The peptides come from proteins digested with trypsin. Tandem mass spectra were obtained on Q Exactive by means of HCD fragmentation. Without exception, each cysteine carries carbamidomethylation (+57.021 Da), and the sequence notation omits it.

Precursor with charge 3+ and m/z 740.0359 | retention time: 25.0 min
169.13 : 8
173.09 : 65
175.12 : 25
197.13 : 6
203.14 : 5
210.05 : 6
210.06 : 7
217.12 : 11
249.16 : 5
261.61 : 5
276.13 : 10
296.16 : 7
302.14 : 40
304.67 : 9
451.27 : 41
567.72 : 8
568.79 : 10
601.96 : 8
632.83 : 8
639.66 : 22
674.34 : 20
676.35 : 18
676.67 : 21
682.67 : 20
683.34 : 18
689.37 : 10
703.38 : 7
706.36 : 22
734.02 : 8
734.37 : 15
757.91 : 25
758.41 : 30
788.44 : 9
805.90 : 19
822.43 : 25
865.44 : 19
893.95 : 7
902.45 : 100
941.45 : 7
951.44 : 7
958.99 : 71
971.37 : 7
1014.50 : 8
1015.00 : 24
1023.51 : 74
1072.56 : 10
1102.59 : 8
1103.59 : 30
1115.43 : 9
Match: TAEICEHLKRDGLEDYIR - firm, 99%
Backbone bonds with an ion: 12 of 17
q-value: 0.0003
Precursor neutral mass: 2217.086 Da
Residues whose order the peaks leave open: R10-D11, G12-D15, Y16-I17
Matched peaks: b2 at 173.09, y1 at 175.12, b3 at 302.14, y3 at 451.27, y9 2+ at 568.79, y10 2+ at 632.83, y15 3+ at 639.66, y16 3+ at 682.67, y11 2+ at 689.37, y17 3+ at 706.36, precursor-H2O 3+ at 734.02, precursor-NH3 3+ at 734.37, y12 2+ at 757.91, y12 2+ 13C at 758.41, y13 2+ at 822.43, y7 at 865.44, y14 2+ at 902.45, y15 2+ at 958.99, y16-H2O 2+ at 1014.50, y16-NH3 2+ at 1015.00, y16 2+ at 1023.51